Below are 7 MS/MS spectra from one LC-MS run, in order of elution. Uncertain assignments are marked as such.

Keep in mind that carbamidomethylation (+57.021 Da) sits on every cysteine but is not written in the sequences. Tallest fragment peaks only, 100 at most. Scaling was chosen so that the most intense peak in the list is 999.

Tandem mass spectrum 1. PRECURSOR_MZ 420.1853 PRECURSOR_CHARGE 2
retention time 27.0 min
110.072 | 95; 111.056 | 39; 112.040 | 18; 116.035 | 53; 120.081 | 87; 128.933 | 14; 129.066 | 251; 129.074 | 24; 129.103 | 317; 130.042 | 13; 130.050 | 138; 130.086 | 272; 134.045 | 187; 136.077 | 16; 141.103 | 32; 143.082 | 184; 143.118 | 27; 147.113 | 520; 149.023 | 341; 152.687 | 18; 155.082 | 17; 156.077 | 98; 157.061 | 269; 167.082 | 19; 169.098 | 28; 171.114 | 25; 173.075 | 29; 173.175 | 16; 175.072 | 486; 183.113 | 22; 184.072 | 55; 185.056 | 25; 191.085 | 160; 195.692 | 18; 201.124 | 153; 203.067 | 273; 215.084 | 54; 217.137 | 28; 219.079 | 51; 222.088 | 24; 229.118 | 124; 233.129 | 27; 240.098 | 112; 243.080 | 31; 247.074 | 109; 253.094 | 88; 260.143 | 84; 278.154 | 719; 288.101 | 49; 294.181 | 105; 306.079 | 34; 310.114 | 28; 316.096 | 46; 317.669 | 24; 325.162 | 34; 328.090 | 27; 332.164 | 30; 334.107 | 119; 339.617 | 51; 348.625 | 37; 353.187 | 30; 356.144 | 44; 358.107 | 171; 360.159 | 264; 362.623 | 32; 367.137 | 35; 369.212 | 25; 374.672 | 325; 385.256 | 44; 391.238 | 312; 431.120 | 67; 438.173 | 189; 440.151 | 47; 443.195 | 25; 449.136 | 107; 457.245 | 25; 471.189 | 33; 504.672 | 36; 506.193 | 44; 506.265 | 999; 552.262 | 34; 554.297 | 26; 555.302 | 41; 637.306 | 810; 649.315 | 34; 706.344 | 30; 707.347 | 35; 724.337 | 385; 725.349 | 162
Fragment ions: {"147.113": "y_1 +K", "278.154": "y_2 +M", "391.238": "y_3 +I", "506.265": "y_4 +D", "637.306": "y_5 +M", "724.337": "y_6 +S", "203.067": "b_2 +N[+0.9840]S", "334.107": "b_3 +M", "449.136": "b_4 +D", "129.103": "y_1-18", "130.086": "y_1-17", "260.143": "y_2-18", "185.056": "b_2-18", "316.096": "b_3-18", "431.120": "b_4-18", "175.072": "a_2", "191.085": "internal-SM-28", "201.124": "internal-DI-28", "219.079": "internal-SM", "229.118": "internal-DI", "247.074": "internal-MD", "360.159": "internal-MDI"}
Hits:
1) N[+0.9840]SMDIMK	almost certain, 99%

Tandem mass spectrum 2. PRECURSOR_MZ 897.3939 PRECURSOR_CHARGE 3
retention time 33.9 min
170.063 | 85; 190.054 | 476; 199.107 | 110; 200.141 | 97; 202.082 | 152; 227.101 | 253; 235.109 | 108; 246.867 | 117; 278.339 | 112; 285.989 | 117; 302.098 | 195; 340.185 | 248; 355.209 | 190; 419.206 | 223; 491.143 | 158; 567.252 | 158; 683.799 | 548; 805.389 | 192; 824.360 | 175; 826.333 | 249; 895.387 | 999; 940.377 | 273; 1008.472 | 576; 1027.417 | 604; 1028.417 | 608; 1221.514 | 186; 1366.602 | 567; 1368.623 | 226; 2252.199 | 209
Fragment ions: {"826.333": "y_6", "940.377": "y_7 +N", "1027.417": "y_8 +S", "1366.602": "y_11 +PEL", "683.799": "y_11^2", "202.082": "b_2 +NS", "567.252": "b_5 +VHE", "824.360": "b_7 +QE", "895.387": "b_8 +A", "1008.472": "b_9 +I", "199.107": "internal-PE-28", "227.101": "internal-PE", "340.185": "internal-PEL", "1028.417": "y_8 13C"}
Hits:
1) NSVHEQEAINSDPELSNCEN[+0.9840]FQK	about even, 45%
2) NSVHEQEAINSDPELSNCENFQ[+0.9840]K	less likely, 35%
3) NSVHEQEAINSDPELSN[+0.9840]CENFQK	less likely, 10%
Same sequence; the site is what is uncertain.

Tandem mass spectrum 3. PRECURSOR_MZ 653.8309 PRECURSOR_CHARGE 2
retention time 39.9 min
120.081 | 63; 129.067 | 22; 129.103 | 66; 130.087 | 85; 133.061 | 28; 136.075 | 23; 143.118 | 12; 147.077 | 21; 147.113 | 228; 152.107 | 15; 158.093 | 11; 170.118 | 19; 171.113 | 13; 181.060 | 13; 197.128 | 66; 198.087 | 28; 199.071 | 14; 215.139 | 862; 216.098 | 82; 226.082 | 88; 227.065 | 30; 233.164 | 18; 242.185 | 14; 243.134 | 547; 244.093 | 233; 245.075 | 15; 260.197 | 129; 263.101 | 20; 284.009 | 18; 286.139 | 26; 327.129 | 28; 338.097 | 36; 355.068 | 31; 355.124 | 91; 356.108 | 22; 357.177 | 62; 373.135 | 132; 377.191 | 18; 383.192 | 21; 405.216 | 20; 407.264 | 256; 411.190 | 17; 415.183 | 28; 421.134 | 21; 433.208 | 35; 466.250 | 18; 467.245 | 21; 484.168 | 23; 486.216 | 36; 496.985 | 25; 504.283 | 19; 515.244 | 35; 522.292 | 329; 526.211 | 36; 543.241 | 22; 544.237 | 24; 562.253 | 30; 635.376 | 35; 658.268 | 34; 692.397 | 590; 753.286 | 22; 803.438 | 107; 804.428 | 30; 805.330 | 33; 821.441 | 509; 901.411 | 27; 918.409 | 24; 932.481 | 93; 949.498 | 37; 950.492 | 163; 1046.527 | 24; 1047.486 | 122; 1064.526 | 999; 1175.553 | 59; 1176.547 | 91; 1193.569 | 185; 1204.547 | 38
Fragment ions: {"147.113": "y_1 +K", "260.197": "y_2 +I", "407.264": "y_3 +F", "522.292": "y_4 +D", "635.376": "y_5 +I", "692.397": "y_6 +G", "821.441": "y_7 +E", "950.492": "y_8 +Q[+0.9840]", "1064.526": "y_9 +N", "1193.569": "y_10 +E", "243.134": "b_2 +LE", "357.177": "b_3 +N", "486.216": "b_4 +Q[+0.9840]", "129.103": "y_1-18", "130.087": "y_1-17", "242.185": "y_2-18", "504.283": "y_4-18", "932.481": "y_8-18", "1175.553": "y_10-18", "1176.547": "y_10-17", "215.139": "a_2", "143.118": "internal-GI-28", "171.113": "internal-GI", "216.098": "internal-EN-28", "226.082": "internal-EN-18", "244.093": "internal-EN", "263.101": "internal-DF", "286.139": "internal-GID", "355.124": "internal-ENQ[+0.9840]-18", "373.135": "internal-ENQ[+0.9840]", "415.183": "internal-EGID", "433.208": "internal-GIDF", "120.081": "Imm-F"}
Hits:
1) LENQ[+0.9840]EGIDFIK	almost certain, 98%

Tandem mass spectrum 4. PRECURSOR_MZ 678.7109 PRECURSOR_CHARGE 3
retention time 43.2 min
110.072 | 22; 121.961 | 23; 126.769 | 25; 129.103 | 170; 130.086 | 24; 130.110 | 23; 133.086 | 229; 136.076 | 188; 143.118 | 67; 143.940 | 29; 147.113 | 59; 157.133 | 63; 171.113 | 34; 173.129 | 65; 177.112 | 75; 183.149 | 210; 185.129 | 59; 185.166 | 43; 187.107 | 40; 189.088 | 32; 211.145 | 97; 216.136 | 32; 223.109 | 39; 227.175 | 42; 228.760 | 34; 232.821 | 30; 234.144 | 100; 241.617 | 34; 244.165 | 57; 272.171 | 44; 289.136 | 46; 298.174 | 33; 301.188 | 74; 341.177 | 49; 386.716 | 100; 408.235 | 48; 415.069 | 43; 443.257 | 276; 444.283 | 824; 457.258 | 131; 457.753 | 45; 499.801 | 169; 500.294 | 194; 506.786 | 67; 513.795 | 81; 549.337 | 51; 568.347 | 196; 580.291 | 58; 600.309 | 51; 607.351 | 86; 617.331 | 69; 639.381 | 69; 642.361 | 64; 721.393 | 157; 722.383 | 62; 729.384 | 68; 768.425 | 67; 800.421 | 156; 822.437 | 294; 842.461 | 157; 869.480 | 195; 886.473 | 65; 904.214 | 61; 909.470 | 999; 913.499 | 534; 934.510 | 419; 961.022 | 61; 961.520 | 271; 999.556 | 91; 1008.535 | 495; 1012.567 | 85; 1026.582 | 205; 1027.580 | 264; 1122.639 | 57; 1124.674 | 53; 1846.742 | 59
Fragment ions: {"147.113": "y_1 +K", "234.144": "y_2 +S", "444.283": "y_4 +PL", "607.351": "y_5 +Y", "721.393": "y_6 +N", "822.437": "y_7 +T", "909.470": "y_8 +S", "1008.535": "y_9 +V", "961.022": "y_18^2", "211.145": "b_2 +IP", "298.174": "b_3 +S", "729.384": "b_7", "842.461": "b_8 +I", "913.499": "b_9 +A", "457.258": "b_9^2", "1026.582": "b_10 +L", "513.795": "b_10^2", "129.103": "y_1-18", "130.086": "y_1-17", "216.136": "y_2-18", "183.149": "a_2", "157.133": "internal-IA-28", "185.129": "internal-IA", "187.107": "internal-VS", "189.088": "internal-ST", "136.076": "Imm-Y", "1027.580": "b_10 13C"}
Hits:
1) IPSTKN[+0.9840]SIALVSTNYPLSK	almost certain, 99%

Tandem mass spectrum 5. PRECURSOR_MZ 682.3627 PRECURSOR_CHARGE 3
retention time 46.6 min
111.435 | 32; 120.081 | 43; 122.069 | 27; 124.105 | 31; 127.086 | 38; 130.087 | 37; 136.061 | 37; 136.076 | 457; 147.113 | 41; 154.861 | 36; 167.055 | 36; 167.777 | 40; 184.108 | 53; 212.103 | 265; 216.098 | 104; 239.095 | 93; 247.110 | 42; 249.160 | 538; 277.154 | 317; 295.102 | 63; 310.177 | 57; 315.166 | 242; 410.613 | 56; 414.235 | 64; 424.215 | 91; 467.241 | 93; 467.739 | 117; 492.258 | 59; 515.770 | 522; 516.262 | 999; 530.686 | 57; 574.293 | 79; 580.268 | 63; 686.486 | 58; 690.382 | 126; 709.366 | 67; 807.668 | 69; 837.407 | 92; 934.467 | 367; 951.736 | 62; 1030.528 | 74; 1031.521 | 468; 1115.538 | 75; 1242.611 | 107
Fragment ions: {"147.113": "y_1 +K", "310.177": "y_2 +Y", "424.215": "y_3 +N", "837.407": "y_7", "934.467": "y_8 +P", "467.739": "y_8^2", "1031.521": "y_9 +P", "516.262": "y_9^2", "1242.611": "y_11 +PN", "277.154": "b_2 +YI", "690.382": "b_6", "130.087": "y_1-17", "574.293": "b_5-17", "249.160": "a_2", "184.108": "internal-PN-28", "212.103": "internal-PN", "216.098": "internal-SQ", "315.166": "internal-VSQ", "414.235": "internal-VSQV", "136.076": "Imm-Y"}
Hits:
1) YIVSQVLPNPPQAVN[+0.9840]NYK	about even, 60%
2) YIVSQVLPNPPQ[+0.9840]AVNNYK	less likely, 35%
3) YIVSQVLPNPPQAVNN[+0.9840]YK	less likely, 5%
Same sequence; the site is what is uncertain.

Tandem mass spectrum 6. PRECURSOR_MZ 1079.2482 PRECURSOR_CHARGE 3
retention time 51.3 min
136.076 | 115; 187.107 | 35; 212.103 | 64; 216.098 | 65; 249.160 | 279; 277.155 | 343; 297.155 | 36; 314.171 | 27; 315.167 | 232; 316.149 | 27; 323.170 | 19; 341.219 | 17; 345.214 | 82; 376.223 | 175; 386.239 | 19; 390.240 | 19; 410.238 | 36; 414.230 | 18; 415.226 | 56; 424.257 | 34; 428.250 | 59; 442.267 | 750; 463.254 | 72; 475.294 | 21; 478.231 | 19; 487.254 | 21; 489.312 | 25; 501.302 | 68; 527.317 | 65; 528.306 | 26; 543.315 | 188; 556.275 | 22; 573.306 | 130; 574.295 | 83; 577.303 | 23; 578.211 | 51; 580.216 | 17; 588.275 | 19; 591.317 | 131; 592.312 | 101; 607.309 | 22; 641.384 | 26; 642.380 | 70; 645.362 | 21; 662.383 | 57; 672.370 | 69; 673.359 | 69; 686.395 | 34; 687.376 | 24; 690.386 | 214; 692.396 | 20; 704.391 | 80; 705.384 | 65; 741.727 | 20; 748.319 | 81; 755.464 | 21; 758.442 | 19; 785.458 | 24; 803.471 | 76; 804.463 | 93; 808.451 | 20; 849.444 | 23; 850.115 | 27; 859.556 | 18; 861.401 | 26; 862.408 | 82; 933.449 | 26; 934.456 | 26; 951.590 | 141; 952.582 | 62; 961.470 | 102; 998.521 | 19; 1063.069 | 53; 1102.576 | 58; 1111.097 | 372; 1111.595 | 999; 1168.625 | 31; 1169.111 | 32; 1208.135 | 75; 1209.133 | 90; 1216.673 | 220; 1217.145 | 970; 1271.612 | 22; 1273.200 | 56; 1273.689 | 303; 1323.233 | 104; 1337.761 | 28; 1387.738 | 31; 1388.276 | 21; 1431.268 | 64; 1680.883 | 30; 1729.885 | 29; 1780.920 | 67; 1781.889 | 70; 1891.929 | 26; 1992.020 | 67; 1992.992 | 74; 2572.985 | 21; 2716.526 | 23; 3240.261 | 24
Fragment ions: {"345.214": "y_3 +PTK", "442.267": "y_4 +P", "543.315": "y_5 +T", "642.380": "y_6 +V", "755.464": "y_7 +I", "951.590": "y_9 +PV", "1337.761": "y_12 +KEE", "1729.885": "y_15 +N[+0.9840]NY", "1063.069": "y_19^2", "1168.625": "y_21^2 +NP", "1217.145": "y_22^2 +P", "1273.689": "y_23^2 +L", "1323.233": "y_24^2 +V", "277.155": "b_2 +YI", "376.223": "b_3 +V", "463.254": "b_4 +S", "591.317": "b_5 +Q", "690.386": "b_6 +V", "803.471": "b_7 +L", "1111.595": "b_10 +PNP", "424.257": "y_4-18", "1102.576": "y_20-18^2", "1208.135": "y_22-18^2", "573.306": "b_5-18", "574.295": "b_5-17", "672.370": "b_6-18", "673.359": "b_6-17", "785.458": "b_7-18", "249.160": "a_2", "187.107": "internal-VS", "212.103": "internal-PN", "216.098": "internal-SQ", "297.155": "internal-PQA", "315.167": "internal-VSQ", "323.170": "internal-PPQ", "341.219": "internal-QVL", "428.250": "internal-IVSQ", "136.076": "Imm-Y"}
Hits:
1) YIVSQVLPNPPQAVN[+0.9840]NYKEEPVIVTPPTK	about even, 55%
2) YIVSQVLPNPPQAVNN[+0.9840]YKEEPVIVTPPTK	about even, 40%
Same sequence; the site is what is uncertain.

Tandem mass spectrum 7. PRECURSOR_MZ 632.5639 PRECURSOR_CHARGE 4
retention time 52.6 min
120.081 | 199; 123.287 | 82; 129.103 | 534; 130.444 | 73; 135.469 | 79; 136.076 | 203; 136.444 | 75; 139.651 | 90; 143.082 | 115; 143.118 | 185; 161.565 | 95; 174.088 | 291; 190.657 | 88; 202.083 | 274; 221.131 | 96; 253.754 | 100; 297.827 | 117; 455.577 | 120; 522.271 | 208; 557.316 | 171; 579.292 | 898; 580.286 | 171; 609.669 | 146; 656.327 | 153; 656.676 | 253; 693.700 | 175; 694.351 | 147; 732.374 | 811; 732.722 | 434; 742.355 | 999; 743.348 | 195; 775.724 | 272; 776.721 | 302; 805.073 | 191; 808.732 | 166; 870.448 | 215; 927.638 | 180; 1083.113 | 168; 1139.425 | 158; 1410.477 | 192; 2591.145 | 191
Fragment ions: {"522.271": "y_4", "579.292": "y_5 +G", "742.355": "y_6 +Y", "870.448": "y_7 +K", "693.700": "y_16^3", "775.724": "y_18^3 +MD", "202.083": "b_2 +NS", "174.088": "a_2", "120.081": "Imm-F", "136.076": "Imm-Y"}
Hits:
1) NSMDIMKIREYFQKYGYSPR at M+1	highly likely, 90%

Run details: The sample was taken from Homo sapiens. Proteins were proteolysed with trypsin. Peptide fragmentation: HCD.